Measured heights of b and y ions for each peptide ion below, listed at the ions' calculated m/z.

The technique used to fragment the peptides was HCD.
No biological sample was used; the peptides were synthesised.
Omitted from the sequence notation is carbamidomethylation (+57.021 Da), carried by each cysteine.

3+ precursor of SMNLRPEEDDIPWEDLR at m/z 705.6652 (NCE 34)
175.119,207 "y1"
219.080,33 "b2"
288.203,570 "y2"
333.123,40 "b3"
403.230,49 "y3"
408.206,270 "y6++"
532.273,144 "y4"
602.308,65 "b5"
718.352,320 "y5"
815.405,931 "y6"
828.403,24 "b7"
928.489,21 "y7"
948.958,107 "y15++"
957.446,27 "b8"
1072.473,51 "b9"
1187.500,999 "b10"
1300.584,101 "b11"

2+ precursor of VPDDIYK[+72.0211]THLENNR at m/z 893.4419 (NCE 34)
175.119,999 "y1"
197.128,499 "b2"
312.155,459 "b3"
403.205,310 "y3"
427.182,823 "b4"
532.247,357 "y4"
645.331,707 "y5"
703.330,279 "b6"
782.390,640 "y6"
883.438,923 "y7"
1246.617,310 "y9"

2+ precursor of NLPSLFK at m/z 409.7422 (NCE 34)
147.113,442 "y1"
228.134,138 "b2"
294.181,682 "y2"
296.179,281 "y5++"
407.265,294 "y3"
494.297,533 "y4"
591.350,999 "y5"

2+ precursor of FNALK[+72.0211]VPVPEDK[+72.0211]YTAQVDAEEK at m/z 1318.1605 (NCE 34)
147.113,39 "y1"
262.119,572 "b2"
276.155,72 "y2"
333.156,999 "b3"
405.198,31 "y3"
446.240,221 "b4"
476.235,142 "y4"
591.262,160 "y5"
646.356,252 "b5"
690.330,124 "y6"
745.424,108 "b6"
818.389,116 "y7"
847.891,66 "y14++"
889.426,222 "y8"
990.474,199 "y9"
1153.537,150 "y10"
1353.653,117 "y11"
1468.680,56 "y12"
1694.776,321 "y14"
1890.897,221 "y16"
1989.965,32 "y17"

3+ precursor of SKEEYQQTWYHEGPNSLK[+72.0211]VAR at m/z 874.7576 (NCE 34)
175.119,290 "y1"
216.134,328 "b2"
246.156,87 "y2"
345.177,258 "b3"
474.219,144 "b4"
545.341,92 "y4"
637.283,55 "b5"
640.341,221 "y11++"
721.873,84 "y12++"
745.457,98 "y6"
865.436,223 "y14++"
956.552,232 "y8"
993.495,115 "y16++"
1013.574,999 "y9"
1075.027,204 "y17++"
1139.524,130 "b18++"
1139.548,130 "y18++"
1142.616,701 "y10"
1204.069,204 "y19++"
1279.675,500 "y11"
1343.590,83 "b10"
1442.739,238 "y12"

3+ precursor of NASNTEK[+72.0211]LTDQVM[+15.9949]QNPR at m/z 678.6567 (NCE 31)
175.119,679 "y1"
186.087,552 "b2"
272.172,735 "y2"
331.158,92 "y5++"
380.692,31 "y6++"
386.215,279 "y3"
387.162,34 "b4"
444.721,20 "y7++"
465.730,117 "b8++"
488.210,57 "b5"
502.235,45 "y8++"
514.273,448 "y4"
516.254,102 "b9++"
552.759,7 "y9++"
609.301,52 "y10++"
617.253,128 "b6"
661.309,999 "y5"
709.359,25 "y11++"
760.377,271 "y6"
817.369,124 "b7"
888.436,218 "y7"
930.453,269 "b8"
960.460,27 "y16++"
1003.463,195 "y8"
1031.500,11 "b9"
1104.510,123 "y9"
1217.594,61 "y10"
1417.710,12 "y11"

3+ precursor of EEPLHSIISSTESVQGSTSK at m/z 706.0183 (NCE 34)
147.113,330 "y1"
234.145,236 "y2"
259.092,226 "b2"
335.193,173 "y3"
403.706,32 "b7++"
422.225,134 "y4"
460.248,31 "b8++"
479.246,824 "y5"
606.288,142 "b5"
607.305,703 "y6"
693.320,191 "b6"
705.841,162 "b13++"
706.373,539 "y7"
793.405,999 "y8"
806.404,289 "b7"
919.488,302 "b8"
922.448,507 "y9"
929.481,37 "y18++"
1006.520,141 "b9"
1023.495,262 "y10"
1110.527,144 "y11"
1194.600,36 "b11"
1197.559,266 "y12"

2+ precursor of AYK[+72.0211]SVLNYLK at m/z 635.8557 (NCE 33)
147.113,375 "y1"
235.108,143 "b2"
260.197,190 "y2"
423.260,185 "y3"
435.224,271 "b3"
518.805,70 "y8++"
522.256,55 "b4"
537.303,269 "y4"
650.387,303 "y5"
749.456,237 "y6"
836.488,999 "y7"
1036.604,530 "y8"